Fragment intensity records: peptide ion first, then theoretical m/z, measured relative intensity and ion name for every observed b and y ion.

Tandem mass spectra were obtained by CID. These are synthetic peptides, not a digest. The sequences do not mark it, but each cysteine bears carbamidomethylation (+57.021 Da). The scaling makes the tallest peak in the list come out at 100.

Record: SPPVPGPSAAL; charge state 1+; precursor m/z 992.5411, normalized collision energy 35
458.261	3 <y5>
515.282	1 <y6>
612.335	100 <y7>
711.404	2 <y8>
719.372	1 <b8>
790.409	5 <b9>
808.456	8 <y9>
861.446	10 <b10>
905.509	3 <y10>

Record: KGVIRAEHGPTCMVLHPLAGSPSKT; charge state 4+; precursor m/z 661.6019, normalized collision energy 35
216.626	1 <y4++>
248.160	3 <y2>
313.211	8 <b6++>
369.877	1 <y11+++>
377.732	1 <b7++>
382.884	1 <b11+++>
398.276	2 <b4>
402.900	1 <y12+++>
429.240	18 <y9++>
432.245	5 <y4>
436.228	3 <b12+++>
446.262	11 <b8++>
474.772	11 <b9++>
479.908	5 <b13+++>
497.769	6 <y10++>
512.931	5 <b14+++>
519.277	2 <y5>
523.299	2 <b10++>
533.606	3 <y15+++>
550.625	4 <b15+++>
554.377	7 <b5>
565.957	8 <y16+++>
573.823	7 <b11++>
576.299	13 <y6>
584.964	11 <y17+++>
596.312	43 <b16+++>
603.846	3 <y12++>
625.414	24 <b6>
628.663	6 <b17+++>
630.650	14 <y18+++>
647.336	35 <y7>
653.838	27 <b12++>
666.357	6 <b18+++>
669.366	2 <y13++>
673.664	3 <y19+++>
690.036	14 <b19+++>
697.343	3 <y20+++>
709.043	13 <b20+++>
719.358	7 <b13++>
738.054	15 <b21+++>
749.381	6 <y14++>
754.457	4 <b7>
760.420	14 <y8>
768.892	12 <b14++>
770.405	12 <b22+++>
787.072	3 <y22+++>
799.905	91 <y15++>
820.095	9 <y23+++>
825.434	65 <b15++>
839.102	78 <y24+++>
842.114	23 <b24+++>
848.431	13 <y16++>
857.473	39 <y9>
876.942	11 <y17++>
891.516	13 <b8>
893.964	100 <b16++>
942.490	5 <b17++>
945.472	4 <y18++>
948.537	4 <b9>
994.532	4 <y10>
999.032	5 <b18++>
1034.551	5 <b19++>
1063.062	2 <b20++>
1106.578	5 <b21++>
1107.616	4 <y11>

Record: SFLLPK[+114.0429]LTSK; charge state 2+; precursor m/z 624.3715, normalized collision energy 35
234.145	1 <y2>
235.108	15 <b2>
345.711	1 <y5++>
348.192	55 <b3>
394.237	6 <y6++>
400.737	1 <b6++>
448.277	1 <y4>
450.779	3 <y7++>
457.279	1 <b7++>
461.276	19 <b4>
507.321	10 <y8++>
551.319	2 <b9++>
558.329	4 <b5>
580.856	5 <y9++>
690.414	2 <y5>
787.467	100 <y6>
800.466	2 <b6>
900.551	27 <y7>
1013.635	8 <y8>
1014.598	2 <b8>
1101.630	3 <b9>

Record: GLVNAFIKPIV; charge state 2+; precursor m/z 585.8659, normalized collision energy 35
231.170	4 <y2>
270.181	3 <b3>
285.205	2 <y5++>
328.223	49 <y3>
358.739	2 <y6++>
384.224	3 <b4>
422.258	2 <b8++>
451.279	4 <y8++>
455.261	23 <b5>
456.318	65 <y4>
470.784	40 <b9++>
500.813	5 <y9++>
527.326	100 <b10++>
557.355	81 <y10++>
569.402	51 <y5>
602.330	16 <b6>
715.414	65 <b7>
716.471	26 <y6>
787.508	2 <y7>
843.509	50 <b8>
940.561	31 <b9>
1053.646	15 <b10>

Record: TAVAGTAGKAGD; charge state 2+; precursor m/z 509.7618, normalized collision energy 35
173.092	6 <b2>
191.066	3 <y2>
262.103	2 <y3>
272.160	10 <b3>
343.198	10 <b4>
379.214	1 <b9++>
390.198	5 <y4>
400.219	5 <b5>
414.732	7 <b10++>
423.719	6 <y10++>
443.243	28 <b11++>
447.220	27 <y5>
459.238	8 <y11++>
501.267	100 <b6>
518.257	9 <y6>
572.304	9 <b7>
619.305	6 <y7>
629.325	5 <b8>
676.326	24 <y8>
747.363	22 <y9>
757.420	5 <b9>
828.457	7 <b10>
846.432	10 <y10>
885.479	3 <b11>

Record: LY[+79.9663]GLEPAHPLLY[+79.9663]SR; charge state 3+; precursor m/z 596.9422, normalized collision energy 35
262.151	3 <y2>
357.121	28 <b2>
366.178	1 <y5++>
414.142	12 <b3>
414.704	33 <y6++>
481.213	45 <b8++>
483.234	31 <y7++>
505.181	13 <y3>
518.752	10 <y8++>
527.227	17 <b4>
529.739	5 <b9++>
567.279	100 <y9++>
586.281	19 <b10++>
618.265	16 <y4>
631.800	9 <y10++>
642.823	4 <b11++>
656.269	17 <b5>
688.342	12 <y11++>
716.853	73 <y12++>
731.349	10 <y5>
753.322	5 <b6>
764.338	4 <b12++>
807.854	4 <b13++>
824.359	27 <b7>
828.402	89 <y6>
838.368	43 <y13++>
961.418	15 <b8>
965.460	5 <y7>
1133.550	3 <y9>